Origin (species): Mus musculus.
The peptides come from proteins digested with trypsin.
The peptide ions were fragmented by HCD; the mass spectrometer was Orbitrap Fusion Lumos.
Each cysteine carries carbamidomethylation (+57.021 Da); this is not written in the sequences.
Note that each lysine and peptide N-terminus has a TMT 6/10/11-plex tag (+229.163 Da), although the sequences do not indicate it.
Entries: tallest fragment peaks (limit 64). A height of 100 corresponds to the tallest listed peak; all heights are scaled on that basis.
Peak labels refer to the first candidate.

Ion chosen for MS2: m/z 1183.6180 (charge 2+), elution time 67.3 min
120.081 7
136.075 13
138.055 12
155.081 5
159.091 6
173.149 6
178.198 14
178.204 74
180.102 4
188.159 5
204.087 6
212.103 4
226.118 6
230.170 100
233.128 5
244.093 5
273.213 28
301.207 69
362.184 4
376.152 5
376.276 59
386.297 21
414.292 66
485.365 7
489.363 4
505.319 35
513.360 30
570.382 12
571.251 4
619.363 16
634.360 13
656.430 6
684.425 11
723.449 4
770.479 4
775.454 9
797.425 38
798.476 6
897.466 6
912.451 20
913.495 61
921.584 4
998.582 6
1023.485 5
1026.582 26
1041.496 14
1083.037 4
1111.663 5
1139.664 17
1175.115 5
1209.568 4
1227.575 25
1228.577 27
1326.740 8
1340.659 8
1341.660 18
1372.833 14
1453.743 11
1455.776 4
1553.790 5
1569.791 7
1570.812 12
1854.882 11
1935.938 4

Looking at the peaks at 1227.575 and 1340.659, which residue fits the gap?
The gap is 113.084, which matches leucine or isoleucine (L/I), residue mass 113.084.

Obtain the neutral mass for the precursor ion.
The neutral mass is 2365.221 Da, from (m/z − 1.00728) × 2.

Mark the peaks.
y1 +K (376.276), y2 +E (505.319), y3 +E (634.360), y4 +Y (797.425), y5 +D (912.451), y6 +E (1041.496), y7 +W (1227.575), y8 +L (1340.659), y9 +L (1453.743), b1 +A (301.207), b2 +I (414.292), b3 +V (513.360), b4 +G (570.382), b5 +N (684.425), b6 +N (798.476), b7 +D (913.495), b8 +L (1026.582), b9 +L (1139.664), y6-H2O (1023.485), y7-H2O (1209.568), a1 (273.213), a2 (386.297), a3 (485.365), a5 (656.430), a8 (998.582), a9 (1111.663), prec-NH3++ (1175.115), imm. Y (136.075), imm. W (159.091), cleaved tag (230.170), y7 13C (1228.577)

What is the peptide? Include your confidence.
AIVGNNDLLWEDYEEK (prob. 0.99)

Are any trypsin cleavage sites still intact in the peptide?
No, none.

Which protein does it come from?
Bridging integrator 2 (Bin2, D3Z6Q9), residues 101 to 116.